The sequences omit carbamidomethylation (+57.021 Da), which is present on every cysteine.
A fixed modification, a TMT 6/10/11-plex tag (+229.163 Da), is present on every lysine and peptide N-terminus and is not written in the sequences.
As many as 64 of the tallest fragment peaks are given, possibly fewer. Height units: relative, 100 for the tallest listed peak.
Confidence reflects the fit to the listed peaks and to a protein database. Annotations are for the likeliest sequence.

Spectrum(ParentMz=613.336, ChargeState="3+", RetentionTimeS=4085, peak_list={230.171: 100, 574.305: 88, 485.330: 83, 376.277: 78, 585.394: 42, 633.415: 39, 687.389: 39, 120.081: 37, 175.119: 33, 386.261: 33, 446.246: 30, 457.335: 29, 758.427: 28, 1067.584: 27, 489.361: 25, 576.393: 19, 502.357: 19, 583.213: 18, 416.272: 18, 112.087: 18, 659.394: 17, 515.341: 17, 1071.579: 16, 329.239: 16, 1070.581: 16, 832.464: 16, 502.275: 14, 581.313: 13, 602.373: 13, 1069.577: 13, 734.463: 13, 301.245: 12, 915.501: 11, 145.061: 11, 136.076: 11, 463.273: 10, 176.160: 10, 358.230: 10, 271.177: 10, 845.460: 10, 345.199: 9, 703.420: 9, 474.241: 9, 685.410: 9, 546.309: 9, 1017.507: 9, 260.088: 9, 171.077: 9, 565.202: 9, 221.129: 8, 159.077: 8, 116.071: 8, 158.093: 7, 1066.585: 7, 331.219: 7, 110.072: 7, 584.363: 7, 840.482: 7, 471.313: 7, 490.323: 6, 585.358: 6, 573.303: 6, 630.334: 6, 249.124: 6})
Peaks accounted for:
- 376.277: y1 +K
- 489.361: y2 +I
- 576.393: y3 +S
- 633.415: y4 +G
- 734.463: y5 +T
- 331.219: b1 +T
- 446.246: b2 +D
- 574.305: b3 +Q
- 687.389: b4 +I
- 758.427: b5 +A
- 845.460: b6 +S
- 1017.507: b8 +GD
- 546.309: a3
- 659.394: a4
- 260.088: int SGD
- 230.171: whole tag
Proposed peptides:
1. TDQIASGDSTGSIK (prob. 99%)
Modified residues: only the fixed ones
Calculated mass: 1836.9835 Da
Explained intensity: 42%
Bonds covered: 12 of 13
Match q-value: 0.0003
Protein match: U3 small nucleolar RNA-associated protein 4 (UTP4, Q06679)
Protein positions: 250-263
Protein's organism: Saccharomyces cerevisiae
Measured neutral mass: 1836.986 Da
Order not shown by the fragments: G7-D8

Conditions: Sample species: Saccharomyces cerevisiae. Sample conditions: strain: BY4743 (diploid); material: isolated nuclei. The digest was prepared with trypsin. Recorded on Q Exactive.